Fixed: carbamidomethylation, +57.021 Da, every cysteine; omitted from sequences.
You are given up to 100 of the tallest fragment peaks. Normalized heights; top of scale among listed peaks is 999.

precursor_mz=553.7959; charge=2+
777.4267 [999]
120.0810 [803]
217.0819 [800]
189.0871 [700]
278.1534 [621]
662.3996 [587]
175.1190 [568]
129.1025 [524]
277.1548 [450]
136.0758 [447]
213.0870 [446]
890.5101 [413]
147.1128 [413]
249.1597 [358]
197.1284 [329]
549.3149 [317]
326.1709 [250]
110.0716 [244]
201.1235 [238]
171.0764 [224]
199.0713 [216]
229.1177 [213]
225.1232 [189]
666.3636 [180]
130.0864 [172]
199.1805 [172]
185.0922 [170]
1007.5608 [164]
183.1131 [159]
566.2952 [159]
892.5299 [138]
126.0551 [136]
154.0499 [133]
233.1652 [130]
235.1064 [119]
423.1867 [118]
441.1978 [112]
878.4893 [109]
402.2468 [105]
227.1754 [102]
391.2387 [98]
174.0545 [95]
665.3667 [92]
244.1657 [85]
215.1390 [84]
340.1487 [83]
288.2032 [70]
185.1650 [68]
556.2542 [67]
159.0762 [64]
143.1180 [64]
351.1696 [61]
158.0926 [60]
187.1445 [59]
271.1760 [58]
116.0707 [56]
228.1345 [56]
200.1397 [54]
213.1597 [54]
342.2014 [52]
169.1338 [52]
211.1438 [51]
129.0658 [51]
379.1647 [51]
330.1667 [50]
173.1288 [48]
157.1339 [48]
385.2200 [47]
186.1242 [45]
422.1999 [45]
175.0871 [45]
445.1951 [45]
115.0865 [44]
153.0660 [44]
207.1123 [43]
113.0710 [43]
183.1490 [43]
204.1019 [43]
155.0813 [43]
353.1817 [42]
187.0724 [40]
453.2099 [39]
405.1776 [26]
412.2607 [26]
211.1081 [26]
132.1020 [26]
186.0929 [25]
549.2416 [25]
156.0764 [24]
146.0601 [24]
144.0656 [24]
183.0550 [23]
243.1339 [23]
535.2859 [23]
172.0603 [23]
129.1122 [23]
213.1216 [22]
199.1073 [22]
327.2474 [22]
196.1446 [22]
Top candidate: LDTFDIINR
Reliability: 70%
Lower-ranked matches: LDTDFIINR 15%; LDTFDINIR 5%
Identified fragments (best match):
120.0810 Imm-F
129.1122 Imm-R
158.0926 y1-17
175.1190 y1
201.1235 a2
211.1081 b2-18
229.1177 b2
330.1667 b3
342.2014 DII internal
385.2200 y3-17
402.2468 y3
777.4267 y6

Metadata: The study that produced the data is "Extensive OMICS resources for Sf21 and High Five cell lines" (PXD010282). Species in the dataset: Spodoptera frugiperda and Trichoplusia ni. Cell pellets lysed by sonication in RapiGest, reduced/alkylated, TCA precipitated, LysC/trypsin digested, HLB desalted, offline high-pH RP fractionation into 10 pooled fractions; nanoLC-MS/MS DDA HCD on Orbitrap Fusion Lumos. Recorded for this sample: strain: Sf21; material: cells; extract: tryptic peptides, high pH reversed-phase prefractionated; method: MaxQuant Andromeda peak list, HCD FTMS. Protease used: trypsin. Where isotope peaks gave a fragment's charge, it was converted to its singly charged m/z.